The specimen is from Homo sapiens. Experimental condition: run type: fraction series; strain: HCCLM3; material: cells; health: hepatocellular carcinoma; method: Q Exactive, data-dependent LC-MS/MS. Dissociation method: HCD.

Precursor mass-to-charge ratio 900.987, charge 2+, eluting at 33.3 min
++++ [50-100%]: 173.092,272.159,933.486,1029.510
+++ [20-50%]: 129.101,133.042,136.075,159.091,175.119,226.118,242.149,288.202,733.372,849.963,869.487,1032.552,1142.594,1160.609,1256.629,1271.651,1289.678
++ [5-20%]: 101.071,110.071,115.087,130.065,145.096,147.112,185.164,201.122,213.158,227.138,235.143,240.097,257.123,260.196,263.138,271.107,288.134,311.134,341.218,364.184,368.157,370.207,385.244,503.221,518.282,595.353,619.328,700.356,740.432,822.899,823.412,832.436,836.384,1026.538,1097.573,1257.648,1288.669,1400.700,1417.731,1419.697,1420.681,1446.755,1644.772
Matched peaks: Imm-Q = 101.071 | y(1)-H2O = 129.101 | a(2) = 145.096 | y(1) = 147.112 | b(2) = 173.092 | y(2) = 260.196 | b(3) = 272.159 | int. VLQ = 341.218 | int. LQQ = 370.207 | b(4) = 385.244 | y(4) = 518.282 | y(5) = 619.328 | y(12)-NH3++ = 700.356 | y(6) = 733.372 | y(7) = 832.436 | y(8) = 933.486 | y(9) = 1032.552 | y(10)-H2O = 1142.594 | y(10) = 1160.609 | y(11)-NH3 = 1271.651 | y(11) = 1288.669 | y(11) isotope = 1289.678
Candidate: TAVLQQQVTVNTEELK
Est. probability: 0.99
Could also be: none
Matched intensity: 44%; Order not fixed by the main ion series: T1-A2